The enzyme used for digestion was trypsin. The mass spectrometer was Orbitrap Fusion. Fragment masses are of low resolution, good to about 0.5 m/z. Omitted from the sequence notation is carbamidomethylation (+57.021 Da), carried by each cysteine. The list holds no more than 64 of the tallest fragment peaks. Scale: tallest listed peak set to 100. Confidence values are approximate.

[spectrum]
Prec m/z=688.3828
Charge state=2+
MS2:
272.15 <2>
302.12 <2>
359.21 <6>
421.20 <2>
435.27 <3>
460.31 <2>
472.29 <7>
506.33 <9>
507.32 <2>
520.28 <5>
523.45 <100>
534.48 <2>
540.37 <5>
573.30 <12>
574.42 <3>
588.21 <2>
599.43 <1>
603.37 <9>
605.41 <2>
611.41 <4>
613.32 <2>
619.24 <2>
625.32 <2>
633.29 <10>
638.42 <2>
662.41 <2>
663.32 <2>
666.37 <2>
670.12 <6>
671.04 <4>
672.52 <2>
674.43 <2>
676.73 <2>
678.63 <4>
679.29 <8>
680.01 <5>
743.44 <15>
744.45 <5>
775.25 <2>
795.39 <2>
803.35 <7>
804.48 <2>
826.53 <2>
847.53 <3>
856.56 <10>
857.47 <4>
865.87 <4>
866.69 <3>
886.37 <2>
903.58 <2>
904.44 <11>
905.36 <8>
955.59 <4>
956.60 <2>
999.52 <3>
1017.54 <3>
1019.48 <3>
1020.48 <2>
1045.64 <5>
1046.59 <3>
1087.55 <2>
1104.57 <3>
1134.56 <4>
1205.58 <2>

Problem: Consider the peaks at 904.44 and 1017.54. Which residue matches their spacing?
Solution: Spacing 113.10 -> leucine or isoleucine (L/I), residue mass 113.08.

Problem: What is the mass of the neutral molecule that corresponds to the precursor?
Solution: Neutral mass: 1374.751 Da; formula: (m/z − 1.00728) × 2.

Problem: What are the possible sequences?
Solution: YGAEVIGITLSPR - almost certain

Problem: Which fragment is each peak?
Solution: 743.44 y7+, 573.30 y5+, 904.44 b9+, 856.56 y8+, 633.29 b6+, 679.29 precursor-H2O++, 905.36 b9+ iso1, 472.29 y4+, 803.35 b8+, 359.21 y3+, 744.45 y7+ iso1, 520.28 b5+, 955.59 y9+, 857.47 y8+ iso1, 574.42 y5+ iso1, 1104.57 b11+, 999.52 b10-H2O+, 1017.54 b10+, 804.48 b8+ iso1, 662.41 a7+, 272.15 y2+, 956.60 y9+ iso1

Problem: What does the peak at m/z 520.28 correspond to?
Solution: At m/z 520.28: b5+, corresponding to the first 5 residues (YGAEV), charge 1+.

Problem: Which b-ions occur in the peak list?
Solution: b5, b6, b8, b9, b10 and b11.